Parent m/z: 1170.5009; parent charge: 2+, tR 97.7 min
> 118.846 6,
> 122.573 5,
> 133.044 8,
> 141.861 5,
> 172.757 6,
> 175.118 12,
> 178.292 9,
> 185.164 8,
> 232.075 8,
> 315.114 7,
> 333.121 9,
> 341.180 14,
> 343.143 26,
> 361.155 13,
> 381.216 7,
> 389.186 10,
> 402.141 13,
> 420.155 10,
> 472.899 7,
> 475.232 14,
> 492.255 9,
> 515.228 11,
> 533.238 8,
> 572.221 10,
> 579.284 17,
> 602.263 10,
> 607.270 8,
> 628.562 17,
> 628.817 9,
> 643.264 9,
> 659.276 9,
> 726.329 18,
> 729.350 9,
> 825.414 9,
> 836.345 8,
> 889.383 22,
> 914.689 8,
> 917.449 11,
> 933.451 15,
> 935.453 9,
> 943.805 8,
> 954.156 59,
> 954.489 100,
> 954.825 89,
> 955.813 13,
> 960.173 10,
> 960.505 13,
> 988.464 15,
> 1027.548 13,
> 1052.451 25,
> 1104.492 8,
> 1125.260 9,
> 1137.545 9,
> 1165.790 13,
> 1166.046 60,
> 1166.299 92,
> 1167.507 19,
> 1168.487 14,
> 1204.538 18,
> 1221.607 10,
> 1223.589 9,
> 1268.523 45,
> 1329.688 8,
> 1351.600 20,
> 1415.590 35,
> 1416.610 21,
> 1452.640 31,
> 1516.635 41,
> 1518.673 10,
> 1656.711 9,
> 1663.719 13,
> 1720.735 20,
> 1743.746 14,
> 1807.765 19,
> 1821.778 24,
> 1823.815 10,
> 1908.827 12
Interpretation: LSC[+57.0215]ATSGFTFTDYYM[+15.9949]SW[+31.9898]VR (fairly high)
Modifications: carbamidomethylation on C3, oxidation on M15 and dioxidation on W17
Formula: C104H146N24O34S2
Explained intensity: 34%
Cleavages seen: 14 of 18
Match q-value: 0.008
Peak identities: 133.044 = imm C(cam), 175.118 = y1, 315.114 = int(C[+57.0215]AT-H2O), 333.121 = int(C[+57.0215]AT), 343.143 = b3-H2O, 361.155 = b3, 420.155 = int(SC[+57.0215]AT), 475.232 = y3-NH3, 492.255 = y3, 515.228 = b5-H2O, 533.238 = b5, 579.284 = y4, 602.263 = b6-H2O, 659.276 = b7-H2O, 726.329 = y5, 889.383 = y6, 1052.451 = y7, 1268.523 = y9, 1351.600 = y10-CH4SO, 1415.590 = y10, 1452.640 = y11-CH4SO, 1516.635 = y11, 1663.719 = y12, 1720.735 = y13, 1807.765 = y14, 1908.827 = y15

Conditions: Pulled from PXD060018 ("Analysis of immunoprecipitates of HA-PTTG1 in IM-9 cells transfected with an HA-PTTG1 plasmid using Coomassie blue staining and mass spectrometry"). The sample is from Homo sapiens. Experimental condition: strain: IM-9; material: cells; genotype: overexpression of HA-PTTG1; treatment: anti-HA immunoprecipitation (bait HA-PTTG1); extract: anti-HA agarose immunoprecipitate, SDS-PAGE gel bands. Peptides were produced with trypsin as the protease. Measured on LTQ Orbitrap (HCD).